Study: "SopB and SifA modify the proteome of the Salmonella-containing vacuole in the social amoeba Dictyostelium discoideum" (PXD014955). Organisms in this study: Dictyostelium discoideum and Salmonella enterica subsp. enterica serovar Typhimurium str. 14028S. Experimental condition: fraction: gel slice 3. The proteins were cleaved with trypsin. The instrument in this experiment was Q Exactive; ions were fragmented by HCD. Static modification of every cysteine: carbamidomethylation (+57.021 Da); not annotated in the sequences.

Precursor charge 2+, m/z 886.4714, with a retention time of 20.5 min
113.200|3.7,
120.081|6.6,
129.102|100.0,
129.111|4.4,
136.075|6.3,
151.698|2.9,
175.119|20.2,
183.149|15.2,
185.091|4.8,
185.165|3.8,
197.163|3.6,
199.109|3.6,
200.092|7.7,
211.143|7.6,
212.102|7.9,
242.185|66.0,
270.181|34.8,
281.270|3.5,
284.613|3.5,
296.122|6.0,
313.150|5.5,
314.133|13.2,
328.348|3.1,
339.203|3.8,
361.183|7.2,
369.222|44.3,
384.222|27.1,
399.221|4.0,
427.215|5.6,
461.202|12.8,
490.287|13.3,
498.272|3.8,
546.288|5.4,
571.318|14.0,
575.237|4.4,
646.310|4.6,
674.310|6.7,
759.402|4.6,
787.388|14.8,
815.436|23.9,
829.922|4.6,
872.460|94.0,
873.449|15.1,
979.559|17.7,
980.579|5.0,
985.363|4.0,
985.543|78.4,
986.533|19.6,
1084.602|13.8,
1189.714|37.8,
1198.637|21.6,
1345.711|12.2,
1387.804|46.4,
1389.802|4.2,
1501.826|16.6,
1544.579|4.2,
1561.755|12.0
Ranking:
  LPSEFNVIGPFPIGER (secure)
Modifications: none
Formula: C83H126N20O23
Error: -1.3 ppm
Intensity explained: 48%
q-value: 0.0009
Cleavage: one end was not made by the enzyme
Order taken from the database: S3-E4, P10-F11, P12-I13, G14-E15
Peak identities: imm F (120.081), imm R (129.111), y(1) (175.119), a(2) (183.149), b(2) (211.143), a(3) (270.181), int(PSE-H2O) (296.122), int(PSE) (314.133), y(3) (361.183), int(NVIG) (384.222), a(4) (399.221), b(4) (427.215), int(PSEF) (461.202), y(5) (571.318), int(PSEFNV) (674.310), a(7) (759.402), b(7) (787.388), y(7) (815.436), y(15)++ (829.922), y(8) (872.460), y(9) (985.543), y(10) (1084.602), y(11) (1198.637), y(12) (1345.711)